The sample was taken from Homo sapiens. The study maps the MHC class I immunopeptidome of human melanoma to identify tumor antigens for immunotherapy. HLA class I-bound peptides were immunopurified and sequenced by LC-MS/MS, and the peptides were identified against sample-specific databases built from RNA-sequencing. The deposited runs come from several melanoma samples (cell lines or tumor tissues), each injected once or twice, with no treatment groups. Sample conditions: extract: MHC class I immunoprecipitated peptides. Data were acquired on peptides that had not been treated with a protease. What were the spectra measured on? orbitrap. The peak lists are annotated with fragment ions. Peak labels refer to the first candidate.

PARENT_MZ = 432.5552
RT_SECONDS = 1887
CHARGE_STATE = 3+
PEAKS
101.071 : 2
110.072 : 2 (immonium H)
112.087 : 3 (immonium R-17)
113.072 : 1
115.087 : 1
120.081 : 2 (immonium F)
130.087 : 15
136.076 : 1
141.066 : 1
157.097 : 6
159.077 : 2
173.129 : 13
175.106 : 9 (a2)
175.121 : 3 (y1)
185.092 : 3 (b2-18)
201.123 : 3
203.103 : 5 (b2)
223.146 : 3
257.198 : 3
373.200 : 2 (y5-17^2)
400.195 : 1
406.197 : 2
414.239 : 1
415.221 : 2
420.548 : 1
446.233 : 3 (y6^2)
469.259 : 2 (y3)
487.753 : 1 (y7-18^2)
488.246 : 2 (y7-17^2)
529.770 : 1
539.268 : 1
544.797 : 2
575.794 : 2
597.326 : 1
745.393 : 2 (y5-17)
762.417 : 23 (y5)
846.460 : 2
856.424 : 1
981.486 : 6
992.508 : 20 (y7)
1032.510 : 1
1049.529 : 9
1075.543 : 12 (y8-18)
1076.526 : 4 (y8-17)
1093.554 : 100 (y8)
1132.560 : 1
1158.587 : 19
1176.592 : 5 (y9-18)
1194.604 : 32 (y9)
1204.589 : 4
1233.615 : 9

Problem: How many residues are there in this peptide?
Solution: Its length is 10 residues.

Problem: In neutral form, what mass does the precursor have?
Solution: The neutral mass is 1294.644 Da, from (m/z − 1.00728) × 3.

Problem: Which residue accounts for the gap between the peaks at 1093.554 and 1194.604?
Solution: The match is threonine (T): gap 101.050, residue mass 101.048.

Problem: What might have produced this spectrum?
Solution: TTTTEHRFFR
Probability correct: 99%

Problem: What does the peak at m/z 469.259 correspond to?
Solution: m/z 469.259, ion y3, the last 3 residues (FFR), charge 1+.